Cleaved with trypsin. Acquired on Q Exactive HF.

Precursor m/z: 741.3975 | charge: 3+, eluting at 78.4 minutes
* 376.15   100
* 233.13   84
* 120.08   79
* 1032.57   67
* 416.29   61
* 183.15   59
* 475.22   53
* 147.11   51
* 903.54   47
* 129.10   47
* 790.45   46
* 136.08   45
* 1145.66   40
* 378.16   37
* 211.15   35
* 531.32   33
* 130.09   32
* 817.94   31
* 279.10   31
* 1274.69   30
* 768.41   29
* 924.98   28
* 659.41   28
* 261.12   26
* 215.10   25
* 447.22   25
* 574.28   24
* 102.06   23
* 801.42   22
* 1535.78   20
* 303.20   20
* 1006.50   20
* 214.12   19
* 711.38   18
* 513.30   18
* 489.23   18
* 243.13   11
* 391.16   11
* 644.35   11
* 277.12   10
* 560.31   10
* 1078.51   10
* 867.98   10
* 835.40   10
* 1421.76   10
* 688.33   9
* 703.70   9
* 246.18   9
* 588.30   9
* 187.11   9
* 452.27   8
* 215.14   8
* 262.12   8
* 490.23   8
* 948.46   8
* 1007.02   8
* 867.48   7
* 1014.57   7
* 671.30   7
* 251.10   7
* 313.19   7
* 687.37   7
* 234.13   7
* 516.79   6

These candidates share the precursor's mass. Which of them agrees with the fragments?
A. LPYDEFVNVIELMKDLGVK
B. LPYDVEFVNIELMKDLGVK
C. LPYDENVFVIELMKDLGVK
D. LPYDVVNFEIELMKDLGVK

Choice D (LPYDVVNFEIELMKDLGVK).

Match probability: 99%
Identified fragments: imm(E) = 102.06; imm(F) = 120.08; y1-H2O = 129.10; y1-NH3 = 130.09; imm(Y) = 136.08; y1 = 147.11; a2 = 183.15; internal DV-CO = 187.11; b2 = 211.15; internal VN = 214.12; internal DV = 215.10; internal EI-CO = 215.14; internal PY-CO = 233.13; internal NF-CO = 234.13; internal EI = 243.13; y2 = 246.18; internal YD-CO = 251.10; internal PY = 261.12; internal NF = 262.12; internal FE = 277.12; internal YD = 279.10; y3 = 303.20; internal VVN = 313.19; internal PYD = 376.15; internal YDV = 378.16; internal NFE = 391.16; y4 = 416.29; y8^2+ = 452.27; internal PYDV = 475.22; b4 = 489.23; internal VNFE = 490.23; y5-H2O = 513.30; y9^2+ = 516.79; y5 = 531.32; a5 = 560.31; internal PYDVV = 574.28; b5 = 588.30; y6 = 659.41; b6 = 687.37; internal PYDVVN = 688.33; y18^3+ = 703.70; y12^2+ = 711.38; y13^2+ = 768.41; y7 = 790.45; b7 = 801.42; y14^2+ = 817.94; y15^2+ = 867.48; y15^2+ iso1 = 867.98; y8 = 903.54; y16^2+ = 924.98; y9-H2O = 1014.57; y9 = 1032.57; y10 = 1145.66; y11 = 1274.69; y12 = 1421.76